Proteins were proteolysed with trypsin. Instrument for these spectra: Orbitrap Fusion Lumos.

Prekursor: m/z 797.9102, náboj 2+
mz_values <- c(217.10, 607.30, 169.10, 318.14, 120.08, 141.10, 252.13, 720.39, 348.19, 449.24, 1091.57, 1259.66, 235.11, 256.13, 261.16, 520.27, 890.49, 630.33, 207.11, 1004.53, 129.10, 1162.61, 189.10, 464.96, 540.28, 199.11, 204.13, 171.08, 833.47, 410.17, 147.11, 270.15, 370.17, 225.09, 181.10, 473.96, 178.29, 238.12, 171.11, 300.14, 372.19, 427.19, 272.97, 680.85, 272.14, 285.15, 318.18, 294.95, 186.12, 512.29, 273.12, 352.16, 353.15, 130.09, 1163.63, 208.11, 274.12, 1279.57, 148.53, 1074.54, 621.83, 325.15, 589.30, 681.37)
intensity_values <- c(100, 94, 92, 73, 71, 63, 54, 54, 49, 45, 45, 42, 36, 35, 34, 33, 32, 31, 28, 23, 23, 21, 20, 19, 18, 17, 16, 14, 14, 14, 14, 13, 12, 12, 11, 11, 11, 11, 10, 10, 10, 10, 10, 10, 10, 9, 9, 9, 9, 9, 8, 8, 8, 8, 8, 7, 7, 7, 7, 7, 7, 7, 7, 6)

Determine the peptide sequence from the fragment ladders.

From precursor m/z 797.9102 and charge 2+, the neutral mass comes to 1593.806 Da.

y series, reading in from the C-terminus, initial value water plus a proton (19.018):
y1 147.11: +128.09 = K
y2 204.13: +57.02 = G
y3 261.16: +57.03 = G
y4 348.19: +87.03 = S
y5 449.24: +101.05 = T
y6 520.27: +71.03 = A
y7 607.30: +87.03 = S
y8 720.39: +113.09 = L/I
y9 833.47: +113.08 = L/I
y10 890.49: +57.02 = G
y11 1004.53: +114.04 = N
y12 1091.57: +87.04 = S
y13 1162.61: +71.04 = A
y14 1259.66: +97.05 = P
Taking the last y ion from MH+ leaves 335.15 = a gap that this step does not resolve

Putting the steps together: <335.15>PASNGLLSATSGGK. This is not a full sequence. Mass does not tell L from I, so L stands for either.

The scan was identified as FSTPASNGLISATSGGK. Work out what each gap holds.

FST weighs 335.148, for the gap of 335.15.
Calculated mass 1593.800 Da; observed 1593.806 Da.

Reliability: very high
Peak labels: {"immonium F": 120.08, "y1-H2O": 129.10, "y1-NH3": 130.09, "int(PA-CO)": 141.10, "y1": 147.11, "int(PA)": 169.10, "int(GL)": 171.11, "int(TP-H2O)": 181.10, "y2-H2O": 186.12, "int(TP)": 199.11, "y2": 204.13, "a2": 207.11, "b2-H2O": 217.10, "b2": 235.11, "int(PAS-H2O)": 238.12, "int(TPA-H2O)": 252.13, "int(PAS)": 256.13, "y3": 261.16, "int(TPA)": 270.15, "int(ASN)": 273.12, "int(NGL)": 285.15, "b3-H2O": 318.14, "y4": 348.19, "int(PASN)": 370.17, "int(SNGL)": 372.19, "int(PASNG)": 427.19, "y5": 449.24, "y6": 520.27, "int(PASNGL)": 540.28, "y7-H2O": 589.30, "y7": 607.30, "y14++": 630.33, "y15++": 680.85, "y8": 720.39, "y9": 833.47, "y10": 890.49, "y11": 1004.53, "y12-NH3": 1074.54, "y12": 1091.57, "y13": 1162.61, "y14": 1259.66}